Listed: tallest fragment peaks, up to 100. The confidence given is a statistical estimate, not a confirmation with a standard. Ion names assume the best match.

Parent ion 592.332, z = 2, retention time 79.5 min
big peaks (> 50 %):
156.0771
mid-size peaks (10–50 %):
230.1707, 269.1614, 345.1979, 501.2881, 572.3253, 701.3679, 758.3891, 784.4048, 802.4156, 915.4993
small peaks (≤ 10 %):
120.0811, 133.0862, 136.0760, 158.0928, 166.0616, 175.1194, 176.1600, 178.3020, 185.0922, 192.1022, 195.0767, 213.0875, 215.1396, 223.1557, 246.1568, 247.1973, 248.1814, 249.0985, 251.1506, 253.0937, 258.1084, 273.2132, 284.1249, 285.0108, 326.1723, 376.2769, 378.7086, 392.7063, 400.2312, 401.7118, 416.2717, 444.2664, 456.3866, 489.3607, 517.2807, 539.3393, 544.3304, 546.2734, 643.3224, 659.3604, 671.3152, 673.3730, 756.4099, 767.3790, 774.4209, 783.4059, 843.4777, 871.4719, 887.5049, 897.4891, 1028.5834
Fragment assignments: y1+ = 156.08, internal TL = 215.14, intact tag = 230.17, y2-H2O+ = 251.15, internal GAE = 258.11, y2+ = 269.16, b1+ = 345.20, a2+ = 416.27, b2+ = 444.27, b3+ = 501.29, a4+ = 544.33, b4+ = 572.33, a5+ = 673.37, b5+ = 701.37, a6+ = 774.42, b6-H2O+ = 784.40, b6+ = 802.42, a7+ = 887.50, b7-H2O+ = 897.49, b7+ = 915.50, b8+ = 1028.58
Best match: [TMT6plex]-DVGAETLLH
How sure: 0.99
Alternatives: none found
Modified residues: a TMT 6/10/11-plex tag on the N-terminus | Chemical formula: C49[13C]4H87N12[15N]O17 | Monoisotopic mass: 1182.6447 Da | Bond coverage: 8 of 8 | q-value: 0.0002 | Source protein: Cytosolic non-specific dipeptidase (Cndp2, Q9D1A2) | Residues: 290-298 | Organism: Mus musculus

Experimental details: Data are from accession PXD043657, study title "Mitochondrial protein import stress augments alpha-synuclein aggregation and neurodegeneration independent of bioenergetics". The sample analysed here came from Mus musculus. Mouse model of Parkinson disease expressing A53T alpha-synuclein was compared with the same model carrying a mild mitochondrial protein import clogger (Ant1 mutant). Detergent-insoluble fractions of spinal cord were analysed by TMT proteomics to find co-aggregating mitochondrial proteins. Conditions of this sample: material: spinal cord, Triton X-100 insoluble fraction; extract: 0.5% Triton X-100 insoluble fraction. Digestion protease: trypsin. Instrument for these spectra: Orbitrap Fusion Lumos.